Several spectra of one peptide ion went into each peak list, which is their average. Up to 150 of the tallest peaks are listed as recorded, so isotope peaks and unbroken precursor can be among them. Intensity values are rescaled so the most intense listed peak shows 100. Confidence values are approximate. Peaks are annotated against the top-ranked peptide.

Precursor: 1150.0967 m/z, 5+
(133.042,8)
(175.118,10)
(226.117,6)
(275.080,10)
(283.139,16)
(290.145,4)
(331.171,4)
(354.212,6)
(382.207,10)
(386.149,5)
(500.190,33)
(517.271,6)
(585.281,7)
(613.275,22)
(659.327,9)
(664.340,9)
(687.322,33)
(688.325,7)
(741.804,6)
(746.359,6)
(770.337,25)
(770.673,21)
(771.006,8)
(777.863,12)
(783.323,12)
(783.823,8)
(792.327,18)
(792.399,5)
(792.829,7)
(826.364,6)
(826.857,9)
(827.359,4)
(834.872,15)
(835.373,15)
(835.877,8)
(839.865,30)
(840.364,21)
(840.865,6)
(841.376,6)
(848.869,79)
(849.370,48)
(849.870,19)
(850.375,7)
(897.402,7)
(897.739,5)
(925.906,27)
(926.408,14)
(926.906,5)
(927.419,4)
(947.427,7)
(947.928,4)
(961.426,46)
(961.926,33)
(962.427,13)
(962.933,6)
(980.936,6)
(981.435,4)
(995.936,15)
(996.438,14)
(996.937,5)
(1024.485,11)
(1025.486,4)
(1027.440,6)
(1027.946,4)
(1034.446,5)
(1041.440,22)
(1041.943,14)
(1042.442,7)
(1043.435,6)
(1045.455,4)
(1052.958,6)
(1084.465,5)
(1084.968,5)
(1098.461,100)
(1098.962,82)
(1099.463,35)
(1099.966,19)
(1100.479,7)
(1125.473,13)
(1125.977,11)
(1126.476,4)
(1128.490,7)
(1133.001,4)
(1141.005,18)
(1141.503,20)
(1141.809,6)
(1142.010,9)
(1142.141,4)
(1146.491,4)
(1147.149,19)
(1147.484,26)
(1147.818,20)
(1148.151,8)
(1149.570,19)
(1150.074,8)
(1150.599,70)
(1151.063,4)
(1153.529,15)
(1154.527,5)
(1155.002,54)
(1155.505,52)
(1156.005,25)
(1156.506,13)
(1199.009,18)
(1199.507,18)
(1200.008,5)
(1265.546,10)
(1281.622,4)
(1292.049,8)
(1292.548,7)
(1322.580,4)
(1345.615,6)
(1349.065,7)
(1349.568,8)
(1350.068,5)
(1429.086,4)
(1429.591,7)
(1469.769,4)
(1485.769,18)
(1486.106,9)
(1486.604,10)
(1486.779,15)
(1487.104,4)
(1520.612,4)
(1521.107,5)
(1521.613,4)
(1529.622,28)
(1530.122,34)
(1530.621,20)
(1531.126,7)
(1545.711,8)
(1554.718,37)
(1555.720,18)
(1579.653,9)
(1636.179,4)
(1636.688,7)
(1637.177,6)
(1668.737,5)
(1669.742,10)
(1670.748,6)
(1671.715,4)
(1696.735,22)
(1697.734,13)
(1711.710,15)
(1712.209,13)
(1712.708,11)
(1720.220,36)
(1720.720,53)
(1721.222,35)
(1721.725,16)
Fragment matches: b20 2+ 1098.461, b20 2+ isotope 1098.962, b15 2+ 848.869, b21 2+ 1155.002, b21 2+ isotope 1155.505, b15 2+ isotope 849.370, b18 2+ 961.426, y13 1554.718, b20 2+ 2nd isotope 1099.463, b6 687.322, internal PGAC(+57.02)N 500.190, b18 2+ isotope 961.926, b15-H2O 2+ 839.865, b17 2+ 925.906, b21 2+ 2nd isotope 1156.005, b21 3+ 770.337, b19 2+ 1041.440, internal PGAC(+57.02)NI 613.275, b15 1696.735, b15-H2O 2+ isotope 840.364, b21 3+ isotope 770.673, b20 2+ 3rd isotope 1099.966, b15 2+ 2nd isotope 849.870, y13 isotope 1555.720, b14 2+ 792.327, internal PAN 283.139, y9 1153.529, b17 2+ isotope 926.408, b19 2+ isotope 1041.943, b21 2+ 3rd isotope 1156.506, b15 isotope 1697.734, b18 2+ 2nd isotope 962.427, b14-H2O 2+ 783.323, y13 2+ 777.863, y8 1024.485, internal PANV 382.207, b11 1265.546, y1 175.118, internal C(+57.02)N 275.080, y5 664.340, a6 659.327, b21 3+ 2nd isotope 771.006, b14-H2O 2+ isotope 783.823, imm. C(cam) 133.042, b14 2+ isotope 792.829, b19 2+ 2nd isotope 1042.442, b16 2+ 897.402, b10 1128.490, b15 2+ 3rd isotope 850.375, b6 isotope 688.325, b25 2+ 1345.615, b13 2+ 741.804, b15-H2O 2+ 3rd isotope 841.376, b23 3+ 826.364, internal PGA 226.117, b18 2+ 3rd isotope 962.933, b15-H2O 2+ 2nd isotope 840.865, y4 517.271, y6 792.399, internal PGAC(+57.02) 386.149, y9 isotope 1154.527, y25-NH3 2+ isotope 1521.107, b17 2+ 2nd isotope 926.906, a15 1668.737, b3 331.171, y25-NH3 2+ 2nd isotope 1521.613, b17 2+ 3rd isotope 927.419, y10 1281.622, y25-NH3 2+ 1520.612, prec-H2O 5+ 1146.491, y8 isotope 1025.486, b12 1322.580, y2 290.145
Likeliest peptide: SSRPC(+57.02)VPPSC(+57.02)HGC(+57.02)TLPGAC(+57.02)NIPANVSNC(+57.02)NWFC(+57.02)EGSFNGSEKETMQFLNDR [99%]
Mods: carbamidomethylation on C5, carbamidomethylation on C10, carbamidomethylation on C13, carbamidomethylation on C19, carbamidomethylation on C28 and carbamidomethylation on C32
Monoisotopic mass: 5745.4469 Da
Protein: Keratin, type I cuticular Ha3-I (KRT33A, O76009)
Taxon: Homo sapiens

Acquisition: The sample under study is from Homo sapiens. Fragmentation used: HCD.